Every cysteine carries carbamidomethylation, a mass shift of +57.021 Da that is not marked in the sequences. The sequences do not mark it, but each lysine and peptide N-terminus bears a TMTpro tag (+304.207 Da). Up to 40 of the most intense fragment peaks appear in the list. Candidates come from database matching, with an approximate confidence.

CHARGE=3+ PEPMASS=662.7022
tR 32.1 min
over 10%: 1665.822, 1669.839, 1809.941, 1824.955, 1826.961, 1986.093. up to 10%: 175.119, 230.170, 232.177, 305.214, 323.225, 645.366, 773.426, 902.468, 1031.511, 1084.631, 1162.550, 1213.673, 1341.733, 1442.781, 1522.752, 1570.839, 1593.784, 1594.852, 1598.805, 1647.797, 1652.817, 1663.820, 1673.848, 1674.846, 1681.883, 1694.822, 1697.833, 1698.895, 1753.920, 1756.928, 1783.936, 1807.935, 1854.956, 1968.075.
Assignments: 1986.093 parent, 175.119 y1, 902.468 y7, 1681.883 b9-17, 773.426 y6, 1341.733 b6, 1162.550 y9, 1213.673 b5, 1570.839 b8, 1084.631 b4, 1442.781 b7, 1698.895 b9, 305.214 tag ion, 1031.511 y8, 1594.852 y10, 645.366 y5
Candidates, best first:
1) SKMEEQTQQIR, 90%
Modifications: only the fixed ones
Elemental formula: C71[13C]14H146N20[15N]4O27S
Monoisotopic mass: 1985.0861 Da
Precursor mass error: -0.7 ppm
Cleavages seen: 10 of 10
Neutral mass: 1985.085 Da

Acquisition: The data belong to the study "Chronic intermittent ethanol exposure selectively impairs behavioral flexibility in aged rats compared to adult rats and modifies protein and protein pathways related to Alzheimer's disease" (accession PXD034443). Origin (species): Rattus norvegicus. The sample: material: hippocampus; time: aged (70 weeks old at start); tmt mix: ethanol gavage and water gavage rats; fraction: 3. For digestion, trypsin was used. Mass spectrometer used: Q Exactive HF.